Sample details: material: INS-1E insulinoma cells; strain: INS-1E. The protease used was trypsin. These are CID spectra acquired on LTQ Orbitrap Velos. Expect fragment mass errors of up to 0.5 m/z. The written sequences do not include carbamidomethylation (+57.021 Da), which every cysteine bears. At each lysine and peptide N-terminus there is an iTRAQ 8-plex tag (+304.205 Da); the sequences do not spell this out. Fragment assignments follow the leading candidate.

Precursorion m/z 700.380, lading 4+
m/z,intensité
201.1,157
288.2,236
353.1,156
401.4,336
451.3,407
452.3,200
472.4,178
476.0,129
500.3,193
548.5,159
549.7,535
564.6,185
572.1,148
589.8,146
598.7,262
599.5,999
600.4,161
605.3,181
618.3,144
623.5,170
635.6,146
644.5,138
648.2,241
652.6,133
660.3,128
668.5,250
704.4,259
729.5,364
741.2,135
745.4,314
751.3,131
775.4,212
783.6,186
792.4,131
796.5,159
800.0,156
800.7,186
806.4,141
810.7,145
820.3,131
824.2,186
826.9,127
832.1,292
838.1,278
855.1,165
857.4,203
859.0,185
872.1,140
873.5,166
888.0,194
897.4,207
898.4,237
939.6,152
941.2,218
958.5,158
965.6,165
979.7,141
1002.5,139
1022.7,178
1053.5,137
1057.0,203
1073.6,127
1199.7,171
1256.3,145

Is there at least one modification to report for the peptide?
No, there is none to report.

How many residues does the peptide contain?
Peptide length = 23 residues.

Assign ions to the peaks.
mz,ion
288.2,y2 +LR
401.4,y3 +I
201.1,y3^2
472.4,y4 +A
600.4,y5 +Q
729.5,y6 +E
857.4,y7 +Q
958.5,y8 +T
1073.6,y9 +D
704.4,b3 +YHV
500.3,b6^2 +PVV
549.7,b7^2 +V
599.5,b8^2 +V
741.2,b11^2 +PEG
820.3,b13^2 +SA
1199.7,b20^2
1256.3,b21^2 +I
775.4,b12-H2O^2

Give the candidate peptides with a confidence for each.
YHVPVVVVPEGSASDTQEQAILR (high)

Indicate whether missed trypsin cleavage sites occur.
None were missed.

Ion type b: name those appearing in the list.
b3, b6, b7, b8, b11, b13, b20 and b21.